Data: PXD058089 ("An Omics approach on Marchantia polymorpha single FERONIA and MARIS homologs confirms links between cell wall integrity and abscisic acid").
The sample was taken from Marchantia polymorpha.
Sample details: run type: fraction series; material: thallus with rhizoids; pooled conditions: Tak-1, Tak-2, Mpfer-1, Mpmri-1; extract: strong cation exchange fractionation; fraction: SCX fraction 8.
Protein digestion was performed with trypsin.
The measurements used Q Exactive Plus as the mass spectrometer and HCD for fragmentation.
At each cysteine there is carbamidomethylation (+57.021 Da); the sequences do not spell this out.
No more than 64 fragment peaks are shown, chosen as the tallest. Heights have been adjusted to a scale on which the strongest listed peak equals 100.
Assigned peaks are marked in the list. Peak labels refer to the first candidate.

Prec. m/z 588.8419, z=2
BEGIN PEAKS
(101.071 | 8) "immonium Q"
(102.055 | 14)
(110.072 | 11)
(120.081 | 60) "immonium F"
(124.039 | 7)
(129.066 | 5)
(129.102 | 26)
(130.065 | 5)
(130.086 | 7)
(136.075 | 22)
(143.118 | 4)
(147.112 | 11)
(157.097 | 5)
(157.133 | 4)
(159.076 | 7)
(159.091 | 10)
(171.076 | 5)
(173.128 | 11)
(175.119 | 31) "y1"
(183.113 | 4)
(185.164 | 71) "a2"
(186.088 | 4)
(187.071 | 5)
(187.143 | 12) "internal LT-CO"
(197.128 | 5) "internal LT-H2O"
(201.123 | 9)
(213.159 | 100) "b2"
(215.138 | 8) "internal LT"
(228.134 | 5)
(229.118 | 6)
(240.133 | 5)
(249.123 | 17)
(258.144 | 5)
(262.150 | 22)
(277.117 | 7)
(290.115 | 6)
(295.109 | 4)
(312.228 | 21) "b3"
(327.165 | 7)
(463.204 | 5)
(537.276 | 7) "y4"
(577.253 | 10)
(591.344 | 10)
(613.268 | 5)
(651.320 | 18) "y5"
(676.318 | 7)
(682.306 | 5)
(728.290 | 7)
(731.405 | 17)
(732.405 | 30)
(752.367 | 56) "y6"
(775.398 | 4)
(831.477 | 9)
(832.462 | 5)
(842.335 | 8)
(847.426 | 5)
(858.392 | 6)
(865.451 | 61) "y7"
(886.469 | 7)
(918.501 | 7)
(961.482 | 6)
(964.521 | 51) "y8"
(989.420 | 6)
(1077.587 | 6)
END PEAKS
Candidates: {"VLVLTNSFQR": "99%"}
Formula: C53H89N15O15
Monoisotopic mass: 1175.6663 Da
Intensity explained: 54%
Bonds covered: 6 of 9
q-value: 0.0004
Stretches of unproven order: V1-L2, S7-Q9